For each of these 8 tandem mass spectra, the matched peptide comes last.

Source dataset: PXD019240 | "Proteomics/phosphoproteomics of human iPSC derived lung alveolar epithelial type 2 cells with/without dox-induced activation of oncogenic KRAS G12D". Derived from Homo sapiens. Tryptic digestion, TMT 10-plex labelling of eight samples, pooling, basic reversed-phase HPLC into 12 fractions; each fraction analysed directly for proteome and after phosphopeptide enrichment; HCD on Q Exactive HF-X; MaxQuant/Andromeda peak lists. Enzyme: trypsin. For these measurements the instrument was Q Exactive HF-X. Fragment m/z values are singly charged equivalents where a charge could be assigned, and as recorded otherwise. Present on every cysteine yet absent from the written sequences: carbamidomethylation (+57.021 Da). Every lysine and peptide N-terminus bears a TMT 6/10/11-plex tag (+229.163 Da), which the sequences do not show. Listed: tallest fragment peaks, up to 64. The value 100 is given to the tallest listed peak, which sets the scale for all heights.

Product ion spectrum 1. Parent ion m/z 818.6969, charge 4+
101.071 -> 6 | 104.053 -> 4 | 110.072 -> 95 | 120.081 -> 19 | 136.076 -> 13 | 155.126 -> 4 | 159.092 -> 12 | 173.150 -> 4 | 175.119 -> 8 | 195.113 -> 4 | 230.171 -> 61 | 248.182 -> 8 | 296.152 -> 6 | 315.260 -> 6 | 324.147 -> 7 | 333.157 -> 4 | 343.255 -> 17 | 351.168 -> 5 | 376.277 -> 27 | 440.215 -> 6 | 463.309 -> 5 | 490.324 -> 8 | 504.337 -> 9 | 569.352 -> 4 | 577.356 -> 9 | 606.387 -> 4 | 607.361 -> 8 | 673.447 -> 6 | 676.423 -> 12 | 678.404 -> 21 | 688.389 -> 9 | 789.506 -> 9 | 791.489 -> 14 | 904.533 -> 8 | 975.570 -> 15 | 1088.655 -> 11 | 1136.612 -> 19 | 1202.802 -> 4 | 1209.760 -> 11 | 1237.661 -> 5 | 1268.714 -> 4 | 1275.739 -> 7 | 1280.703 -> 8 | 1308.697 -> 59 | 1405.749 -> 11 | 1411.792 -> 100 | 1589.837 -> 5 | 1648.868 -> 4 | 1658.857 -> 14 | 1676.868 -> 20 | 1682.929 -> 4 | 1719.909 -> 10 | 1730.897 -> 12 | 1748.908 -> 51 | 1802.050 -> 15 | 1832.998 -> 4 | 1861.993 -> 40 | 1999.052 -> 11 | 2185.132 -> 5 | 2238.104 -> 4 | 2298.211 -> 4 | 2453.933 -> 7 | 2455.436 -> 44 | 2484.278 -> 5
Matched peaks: 1411.792 y10; 110.072 imm. H; 230.171 tag ion; 1308.697 b10; 376.277 y1; 1676.868 b14; 1136.612 b8; 975.570 y7; 1658.857 b14-H2O; 676.423 y4; 159.092 imm. W; 1088.655 y8; 1405.749 b11; 789.506 y5; 504.337 y2; 904.533 y6; 1280.703 a10; 324.147 int HW; 440.215 int PPSSA; 296.152 int HW-CO; 101.071 imm. Q; 1237.661 b9; 1589.837 b13; 1648.868 a14; 195.113 int PP
Possible sequences:
* AIRPPCPDTAPPSSALHWLADLATQK (almost certain, 98%)
Neutral mass: 3270.758 Da

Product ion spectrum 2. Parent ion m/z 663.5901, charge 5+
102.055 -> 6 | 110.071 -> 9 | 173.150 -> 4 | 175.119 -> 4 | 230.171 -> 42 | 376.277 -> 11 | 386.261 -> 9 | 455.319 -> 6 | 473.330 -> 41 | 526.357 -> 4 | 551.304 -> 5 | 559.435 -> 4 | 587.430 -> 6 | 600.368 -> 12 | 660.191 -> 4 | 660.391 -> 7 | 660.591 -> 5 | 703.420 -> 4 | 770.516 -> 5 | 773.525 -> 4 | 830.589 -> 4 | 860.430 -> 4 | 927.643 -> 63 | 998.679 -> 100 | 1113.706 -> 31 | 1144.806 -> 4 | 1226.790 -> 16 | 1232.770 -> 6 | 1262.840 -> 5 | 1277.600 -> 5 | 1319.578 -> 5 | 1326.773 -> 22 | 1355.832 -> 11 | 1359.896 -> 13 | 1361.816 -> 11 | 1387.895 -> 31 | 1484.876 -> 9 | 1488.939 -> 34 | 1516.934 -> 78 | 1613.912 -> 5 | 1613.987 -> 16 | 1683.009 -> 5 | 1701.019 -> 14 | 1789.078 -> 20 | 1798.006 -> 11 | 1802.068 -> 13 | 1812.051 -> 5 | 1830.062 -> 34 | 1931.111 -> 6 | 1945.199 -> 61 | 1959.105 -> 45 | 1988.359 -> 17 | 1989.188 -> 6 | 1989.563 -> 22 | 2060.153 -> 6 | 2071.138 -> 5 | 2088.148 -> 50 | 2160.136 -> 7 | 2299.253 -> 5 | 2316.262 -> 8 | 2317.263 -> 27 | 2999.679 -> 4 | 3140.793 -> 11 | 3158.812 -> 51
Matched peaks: 998.679 y5; 1516.934 b7; 927.643 y4; 2088.148 b12; 1959.105 b11; 230.171 tag ion; 473.330 y2; 1830.062 b10; 1488.939 a7; 1113.706 y6; 1387.895 b6; 1226.790 y7; 1613.987 b8; 1701.019 b9; 1802.068 a10; 1359.896 a6; 376.277 y1; 1355.832 y8; 1798.006 y12; 1484.876 y9; 2316.262 b14; 660.391 precursor-NH3^5 iso1; 2060.153 a12; 1931.111 a11; 102.055 imm. E; 587.430 b1; 455.319 y2-H2O; 1683.009 b9-H2O; 1812.051 b10-H2O; 770.516 b3-NH3; 1613.912 y10; 660.591 precursor-NH3^5 iso2; 2071.138 b12-NH3; 526.357 int APK; 660.191 precursor-NH3^5; 559.435 a1; 1144.806 b4; 830.589 y3
Possible sequences:
* KVTKNEEPSEEEIDAPKPK (almost certain, 99%)
Neutral mass: 3312.914 Da

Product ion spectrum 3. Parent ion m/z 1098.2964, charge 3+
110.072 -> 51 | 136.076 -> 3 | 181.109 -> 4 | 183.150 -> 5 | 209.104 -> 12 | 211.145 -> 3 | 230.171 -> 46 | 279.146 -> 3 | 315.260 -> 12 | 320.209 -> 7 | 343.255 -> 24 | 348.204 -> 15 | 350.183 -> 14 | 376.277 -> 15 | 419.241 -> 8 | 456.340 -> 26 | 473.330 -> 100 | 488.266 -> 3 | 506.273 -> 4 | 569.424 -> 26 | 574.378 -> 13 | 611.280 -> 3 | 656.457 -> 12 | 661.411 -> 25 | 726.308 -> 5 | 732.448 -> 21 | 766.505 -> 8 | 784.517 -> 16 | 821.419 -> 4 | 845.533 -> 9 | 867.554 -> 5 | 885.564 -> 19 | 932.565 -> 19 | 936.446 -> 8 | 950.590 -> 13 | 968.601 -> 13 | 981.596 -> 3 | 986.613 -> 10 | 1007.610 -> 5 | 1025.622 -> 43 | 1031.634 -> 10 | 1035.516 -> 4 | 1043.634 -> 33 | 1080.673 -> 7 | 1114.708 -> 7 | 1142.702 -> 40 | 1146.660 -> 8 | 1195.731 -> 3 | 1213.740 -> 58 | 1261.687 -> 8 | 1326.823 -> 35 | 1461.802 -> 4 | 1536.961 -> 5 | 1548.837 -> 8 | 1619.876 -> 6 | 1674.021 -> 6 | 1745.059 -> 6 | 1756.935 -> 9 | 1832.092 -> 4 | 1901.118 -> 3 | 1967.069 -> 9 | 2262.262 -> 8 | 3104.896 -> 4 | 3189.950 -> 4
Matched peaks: 473.330 y2; 1213.740 b10; 110.072 imm. H; 230.171 tag ion; 1025.622 b8-H2O; 1142.702 b9; 1326.823 b11; 1043.634 b8; 569.424 b3; 456.340 b2; 661.411 y4; 343.255 b1; 732.448 y5; 885.564 b6; 932.565 y7; 784.517 b5; 376.277 y1; 348.204 int PLH; 574.378 y3; 968.601 b7-H2O; 656.457 b4; 209.104 int HA; 315.260 a1; 1031.634 y8; 986.613 b7; 845.533 y6; 1967.069 y17; 1756.935 y15; 1261.687 y10; 2262.262 b20; 766.505 b5-H2O; 1548.837 y13; 1146.660 y9; 419.241 int PLHA; 1114.708 a9; 1619.876 y14; 1674.021 b14; 1745.059 b15; 183.150 int IP-CO; 867.554 b6-H2O; 1007.610 b18-H2O^2; 1536.961 b13; 1461.802 y12; 506.273 int PLHAS; 181.109 int HA-CO; 1832.092 b16; 1195.731 b10-H2O; 1901.118 b17-H2O; 211.145 int IP
Possible sequences:
* ILLSQTTGVAIPLHASSLDDVSLASTPK (almost certain, 99%)
Neutral mass: 3291.867 Da

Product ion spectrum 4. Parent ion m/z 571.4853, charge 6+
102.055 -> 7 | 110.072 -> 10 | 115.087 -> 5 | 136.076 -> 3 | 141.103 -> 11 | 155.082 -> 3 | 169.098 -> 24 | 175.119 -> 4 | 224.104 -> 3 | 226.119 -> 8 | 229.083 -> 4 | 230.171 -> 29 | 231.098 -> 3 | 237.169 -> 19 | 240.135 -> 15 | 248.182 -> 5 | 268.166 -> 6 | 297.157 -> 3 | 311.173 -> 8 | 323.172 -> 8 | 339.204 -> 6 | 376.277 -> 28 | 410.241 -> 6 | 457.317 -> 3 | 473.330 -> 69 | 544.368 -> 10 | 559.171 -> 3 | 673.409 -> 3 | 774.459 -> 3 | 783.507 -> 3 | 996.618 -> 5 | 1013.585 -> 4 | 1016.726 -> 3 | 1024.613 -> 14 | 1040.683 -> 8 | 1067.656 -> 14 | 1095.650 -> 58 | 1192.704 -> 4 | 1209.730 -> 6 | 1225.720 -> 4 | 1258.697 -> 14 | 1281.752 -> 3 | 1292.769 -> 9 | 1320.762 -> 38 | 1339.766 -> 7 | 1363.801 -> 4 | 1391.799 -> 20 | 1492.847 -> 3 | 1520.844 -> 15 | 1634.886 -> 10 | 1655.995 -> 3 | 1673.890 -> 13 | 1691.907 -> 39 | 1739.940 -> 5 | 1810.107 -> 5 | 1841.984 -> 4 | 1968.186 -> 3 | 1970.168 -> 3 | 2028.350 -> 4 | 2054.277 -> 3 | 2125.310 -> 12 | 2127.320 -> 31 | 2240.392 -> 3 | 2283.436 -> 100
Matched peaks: 473.330 y2; 1095.650 b9; 1691.907 b15; 1320.762 b11; 230.171 tag ion; 376.277 y1; 169.098 int AP; 1391.799 b12; 237.169 y2^2; 240.135 int AAP; 1520.844 b13; 1067.656 a9; 1024.613 b8; 1673.890 b15-H2O; 141.103 int AP-CO; 544.368 y3; 1634.886 b14; 1292.769 a11; 226.119 int PQ; 311.173 int AAAP; 102.055 imm. E; 410.241 int PAVAA; 339.204 int APAV; 268.166 int PAV; 996.618 a8; 1192.704 b10; 1013.585 y8; 1363.801 a12; 1841.984 b17-H2O; 673.409 y4; 155.082 int GP; 297.157 int APQ; 231.098 int TE; 1492.847 a13; 774.459 y5
Possible sequences:
* ALQRPSAAAPQAENGPAAAPAVAAPAATEAPK (highly likely, 90%)
Neutral mass: 3422.868 Da

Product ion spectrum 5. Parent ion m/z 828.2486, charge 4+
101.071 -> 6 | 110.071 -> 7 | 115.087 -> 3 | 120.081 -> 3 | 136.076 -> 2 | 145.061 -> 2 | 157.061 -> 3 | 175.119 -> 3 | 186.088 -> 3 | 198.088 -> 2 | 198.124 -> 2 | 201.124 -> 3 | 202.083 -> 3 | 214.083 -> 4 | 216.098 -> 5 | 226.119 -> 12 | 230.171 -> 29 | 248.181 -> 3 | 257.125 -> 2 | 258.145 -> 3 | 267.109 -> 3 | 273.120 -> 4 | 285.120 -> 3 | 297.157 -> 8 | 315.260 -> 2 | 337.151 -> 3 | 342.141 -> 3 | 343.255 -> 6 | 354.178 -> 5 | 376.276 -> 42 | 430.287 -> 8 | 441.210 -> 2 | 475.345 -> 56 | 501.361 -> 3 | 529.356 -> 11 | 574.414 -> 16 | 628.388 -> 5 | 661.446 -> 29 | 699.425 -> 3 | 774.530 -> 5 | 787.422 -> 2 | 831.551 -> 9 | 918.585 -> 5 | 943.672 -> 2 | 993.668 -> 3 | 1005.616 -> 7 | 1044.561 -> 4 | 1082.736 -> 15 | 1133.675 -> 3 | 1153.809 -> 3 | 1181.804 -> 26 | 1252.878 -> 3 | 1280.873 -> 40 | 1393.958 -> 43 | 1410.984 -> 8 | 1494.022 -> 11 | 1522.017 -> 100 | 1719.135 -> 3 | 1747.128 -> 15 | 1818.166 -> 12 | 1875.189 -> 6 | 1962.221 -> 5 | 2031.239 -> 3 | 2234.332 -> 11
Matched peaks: 1522.017 b10; 475.345 y2; 1393.958 b9; 376.276 y1; 1280.873 b8; 230.171 tag ion; 661.446 y4; 1181.804 b7; 574.414 y3; 1747.128 b12; 1082.736 b6; 226.119 int QP; 1818.166 b13; 529.356 b3; 2234.332 b18; 1494.022 a10; 831.551 y6; 297.157 int PQA; 430.287 b2; 1005.616 y8; 1875.189 b14; 343.255 b1; 101.071 imm. Q; 354.178 int QPQ; 774.530 y5; 918.585 y7; 216.098 int SQ; 1962.221 b15; 273.120 int SQG; 1252.878 a8; 2031.239 b16-H2O; 1133.675 y10; 186.088 int QG; 258.145 int SGL; 1153.809 a7; 1719.135 a12; 201.124 int LS; 501.361 a3; 145.061 int GS; 198.124 int QP-CO; 257.125 int QAG; 315.260 a1; 198.088 int SQ-H2O; 441.210 int PQAGS
Possible sequences:
* LSVPVKVVLQPQAGSSQGASSGLSVVK (almost certain, 99%)
Neutral mass: 3308.965 Da

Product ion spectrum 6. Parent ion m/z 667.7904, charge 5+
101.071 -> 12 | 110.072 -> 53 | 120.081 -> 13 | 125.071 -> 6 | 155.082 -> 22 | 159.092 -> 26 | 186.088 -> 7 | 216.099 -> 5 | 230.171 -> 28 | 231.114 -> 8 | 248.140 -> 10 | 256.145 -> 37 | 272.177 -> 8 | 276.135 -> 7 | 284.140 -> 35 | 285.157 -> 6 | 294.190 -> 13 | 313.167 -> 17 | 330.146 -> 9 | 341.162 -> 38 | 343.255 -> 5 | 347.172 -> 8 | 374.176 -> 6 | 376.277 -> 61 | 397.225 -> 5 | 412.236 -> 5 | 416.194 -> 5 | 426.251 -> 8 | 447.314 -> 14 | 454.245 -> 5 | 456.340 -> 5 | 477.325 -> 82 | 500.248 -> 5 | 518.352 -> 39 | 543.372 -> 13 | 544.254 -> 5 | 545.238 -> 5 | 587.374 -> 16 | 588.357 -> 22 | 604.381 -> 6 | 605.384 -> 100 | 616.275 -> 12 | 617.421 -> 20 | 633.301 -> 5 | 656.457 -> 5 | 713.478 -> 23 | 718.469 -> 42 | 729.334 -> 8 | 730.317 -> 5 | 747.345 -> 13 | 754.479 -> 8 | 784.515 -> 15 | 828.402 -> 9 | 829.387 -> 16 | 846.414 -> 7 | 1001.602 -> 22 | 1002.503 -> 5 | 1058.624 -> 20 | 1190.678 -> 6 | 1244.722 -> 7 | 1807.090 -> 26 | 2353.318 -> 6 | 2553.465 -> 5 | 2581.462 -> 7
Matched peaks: 376.277 y1; 110.072 imm. H; 518.352 y3; 230.171 tag ion; 1807.090 y13; 713.478 b5; 617.421 y4; 784.515 b6; 447.314 y2; 543.372 b3; 120.081 imm. F; 101.071 imm. Q; 754.479 y5; 2581.462 b20; 1244.722 b10; 2353.318 b18-H2O; 2553.465 a20; 343.255 b1; 656.457 b4; 456.340 b2
Possible sequences:
* LLSLGAQANFFHPEKGTTPLHVAAK (almost certain, 99%)
Neutral mass: 3333.916 Da

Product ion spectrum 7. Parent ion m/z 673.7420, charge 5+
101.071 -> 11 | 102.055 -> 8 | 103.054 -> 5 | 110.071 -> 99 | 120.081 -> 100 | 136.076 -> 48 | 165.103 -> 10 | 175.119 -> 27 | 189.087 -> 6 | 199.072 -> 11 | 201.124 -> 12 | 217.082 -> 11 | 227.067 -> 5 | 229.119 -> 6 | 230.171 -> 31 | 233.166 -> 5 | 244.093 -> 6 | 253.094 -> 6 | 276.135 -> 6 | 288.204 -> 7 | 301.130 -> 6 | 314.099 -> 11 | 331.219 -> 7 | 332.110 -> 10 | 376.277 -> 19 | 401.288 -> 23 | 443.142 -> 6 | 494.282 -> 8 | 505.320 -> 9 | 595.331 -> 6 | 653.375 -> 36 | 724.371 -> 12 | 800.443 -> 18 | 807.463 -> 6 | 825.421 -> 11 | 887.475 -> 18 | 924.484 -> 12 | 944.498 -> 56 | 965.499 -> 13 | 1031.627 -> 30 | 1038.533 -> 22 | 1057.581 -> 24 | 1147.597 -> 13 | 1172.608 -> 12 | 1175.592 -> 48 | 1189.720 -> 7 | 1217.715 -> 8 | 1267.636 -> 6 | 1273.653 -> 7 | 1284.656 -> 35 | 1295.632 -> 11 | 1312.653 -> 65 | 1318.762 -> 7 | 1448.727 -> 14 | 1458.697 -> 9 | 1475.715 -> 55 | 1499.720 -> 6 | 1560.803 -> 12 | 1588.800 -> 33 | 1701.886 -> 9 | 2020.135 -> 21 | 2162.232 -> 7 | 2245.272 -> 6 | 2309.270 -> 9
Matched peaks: 120.081 imm. F; 110.071 imm. H; 1312.653 b9; 944.498 y8; 1475.715 b10; 1175.592 b8; 136.076 imm. Y; 653.375 y5; 1284.656 a9; 1588.800 b11; 230.171 tag ion; 175.119 y1; 1057.581 y9; 401.288 y3; 1038.533 b7; 800.443 y6; 887.475 y7; 1147.597 a8; 1560.803 a11; 724.371 b4; 1172.608 y10; 924.484 b6; 201.124 int TV; 199.072 int DT-H2O; 217.082 int DT; 825.421 b5; 1295.632 b9-NH3; 101.071 imm. Q; 314.099 int DTD-H2O; 332.110 int DTD; 1701.886 b12; 1458.697 b10-NH3; 494.282 b2; 102.055 imm. E; 288.204 y2; 331.219 b1; 1273.653 y11; 276.135 int FQ; 1499.720 y13-NH3; 253.094 int HD; 189.087 int DT-CO; 301.130 int HY; 229.119 int DL; 244.093 int QD; 595.331 b3
Possible sequences:
* TYTETVNHHYLLFQDTDLGSFHDLLR (almost certain, 99%)
Neutral mass: 3363.674 Da

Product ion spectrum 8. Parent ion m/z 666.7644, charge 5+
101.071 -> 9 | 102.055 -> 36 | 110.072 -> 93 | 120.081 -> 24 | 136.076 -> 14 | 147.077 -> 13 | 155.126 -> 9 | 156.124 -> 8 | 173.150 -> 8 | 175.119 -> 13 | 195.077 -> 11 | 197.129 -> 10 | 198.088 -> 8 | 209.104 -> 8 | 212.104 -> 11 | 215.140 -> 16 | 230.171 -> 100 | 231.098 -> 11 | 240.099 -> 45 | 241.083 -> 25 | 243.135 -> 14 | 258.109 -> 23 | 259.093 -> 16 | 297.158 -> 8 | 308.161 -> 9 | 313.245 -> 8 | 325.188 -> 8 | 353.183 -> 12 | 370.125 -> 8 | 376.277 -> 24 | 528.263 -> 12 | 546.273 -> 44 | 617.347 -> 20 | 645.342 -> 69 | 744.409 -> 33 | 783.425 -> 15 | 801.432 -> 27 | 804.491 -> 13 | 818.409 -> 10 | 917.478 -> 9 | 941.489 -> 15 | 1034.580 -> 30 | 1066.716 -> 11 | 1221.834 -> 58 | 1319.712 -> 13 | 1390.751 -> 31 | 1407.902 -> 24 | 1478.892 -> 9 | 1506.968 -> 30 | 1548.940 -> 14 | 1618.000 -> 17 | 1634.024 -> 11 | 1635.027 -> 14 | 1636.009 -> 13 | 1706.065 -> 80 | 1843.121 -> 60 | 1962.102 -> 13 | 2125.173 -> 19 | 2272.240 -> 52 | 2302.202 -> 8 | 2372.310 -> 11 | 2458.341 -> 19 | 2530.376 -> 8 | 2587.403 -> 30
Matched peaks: 230.171 tag ion; 645.342 b5; 2272.240 y16; 546.273 b4; 102.055 imm. E; 744.409 b6; 1390.751 y11; 1034.580 y7; 801.432 b7; 120.081 imm. F; 617.347 a5; 2125.173 y15; 2458.341 y18; 783.425 b7-H2O; 941.489 b9-H2O; 136.076 imm. Y; 804.491 y5; 1962.102 y14; 1319.712 y10; 175.119 y1; 528.263 b4-H2O; 101.071 imm. Q
Possible sequences:
* DGGSVVGASVFYKDVAGLDTEGSKQR (almost certain, 99%)
Neutral mass: 3328.786 Da